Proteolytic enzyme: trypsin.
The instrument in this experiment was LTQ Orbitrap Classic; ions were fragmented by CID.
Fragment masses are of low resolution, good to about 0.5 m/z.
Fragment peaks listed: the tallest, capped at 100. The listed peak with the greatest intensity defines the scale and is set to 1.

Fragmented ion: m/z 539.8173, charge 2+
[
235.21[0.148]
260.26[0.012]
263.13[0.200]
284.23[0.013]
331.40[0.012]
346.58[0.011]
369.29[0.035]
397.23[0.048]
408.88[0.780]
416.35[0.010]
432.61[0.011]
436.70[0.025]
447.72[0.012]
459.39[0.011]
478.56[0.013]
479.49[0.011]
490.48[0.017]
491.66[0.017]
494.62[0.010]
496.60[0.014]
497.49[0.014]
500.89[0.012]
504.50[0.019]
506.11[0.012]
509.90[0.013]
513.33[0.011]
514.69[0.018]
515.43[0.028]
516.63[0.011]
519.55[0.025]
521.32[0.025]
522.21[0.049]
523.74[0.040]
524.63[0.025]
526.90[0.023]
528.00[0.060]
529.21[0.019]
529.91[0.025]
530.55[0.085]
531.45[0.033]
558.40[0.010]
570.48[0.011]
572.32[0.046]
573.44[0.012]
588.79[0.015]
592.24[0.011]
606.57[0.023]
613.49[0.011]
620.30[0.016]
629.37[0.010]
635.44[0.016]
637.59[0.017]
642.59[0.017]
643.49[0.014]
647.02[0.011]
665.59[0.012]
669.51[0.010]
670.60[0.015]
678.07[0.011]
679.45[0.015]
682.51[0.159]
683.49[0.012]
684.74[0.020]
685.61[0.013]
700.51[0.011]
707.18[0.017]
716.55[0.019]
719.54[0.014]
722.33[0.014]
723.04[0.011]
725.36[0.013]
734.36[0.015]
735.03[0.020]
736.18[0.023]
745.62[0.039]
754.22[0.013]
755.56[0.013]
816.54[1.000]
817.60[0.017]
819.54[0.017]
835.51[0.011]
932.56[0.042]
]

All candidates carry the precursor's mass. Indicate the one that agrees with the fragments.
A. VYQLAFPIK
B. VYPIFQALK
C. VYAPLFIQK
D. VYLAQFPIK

B (VYPIFQALK).

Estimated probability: 99%
Peak identities: 606.57 y5, 816.54 y7 +PI, 408.88 y7++, 263.13 b2 +VY, 932.56 b8, 235.21 a2, 530.55 prec-H2O++, 817.60 y7 iso1